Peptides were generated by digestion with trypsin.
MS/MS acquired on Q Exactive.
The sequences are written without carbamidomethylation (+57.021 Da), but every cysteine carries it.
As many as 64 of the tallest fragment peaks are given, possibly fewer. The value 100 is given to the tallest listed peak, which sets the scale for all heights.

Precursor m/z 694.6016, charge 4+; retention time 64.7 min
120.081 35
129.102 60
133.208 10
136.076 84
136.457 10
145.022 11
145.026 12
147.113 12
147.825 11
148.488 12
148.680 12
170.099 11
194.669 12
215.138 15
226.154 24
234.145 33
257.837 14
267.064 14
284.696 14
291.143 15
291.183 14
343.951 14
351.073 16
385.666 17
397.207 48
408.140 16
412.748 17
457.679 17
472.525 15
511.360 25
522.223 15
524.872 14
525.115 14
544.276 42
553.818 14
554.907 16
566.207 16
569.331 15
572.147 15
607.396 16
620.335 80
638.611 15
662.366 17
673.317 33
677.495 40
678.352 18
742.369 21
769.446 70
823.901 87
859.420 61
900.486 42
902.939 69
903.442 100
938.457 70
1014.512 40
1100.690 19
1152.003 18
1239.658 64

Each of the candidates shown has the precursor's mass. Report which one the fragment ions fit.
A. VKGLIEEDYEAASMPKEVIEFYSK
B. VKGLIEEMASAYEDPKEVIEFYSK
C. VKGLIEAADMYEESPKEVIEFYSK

Candidate B: VKGLIEEMASAYEDPKEVIEFYSK. A count of matched b and y ions gives 10 for A, 16 for B and 9 for C.

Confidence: 0.99
Identified fragments: {"y15++ M+1": 903.442, "y13++": 823.901, "immonium Y": 136.076, "y10++": 620.335, "y16++": 938.457, "b7": 769.446, "y15++": 902.939, "y10": 1239.658, "y14++": 859.420, "y1-H2O": 129.102, "y3": 397.207, "y4": 544.276, "b8": 900.486, "y8": 1014.512, "immonium F": 120.081, "y5": 673.317, "y2": 234.145, "b5": 511.360, "internal-PK": 226.154, "y12++": 742.369, "internal-YED": 408.140, "y1": 147.113}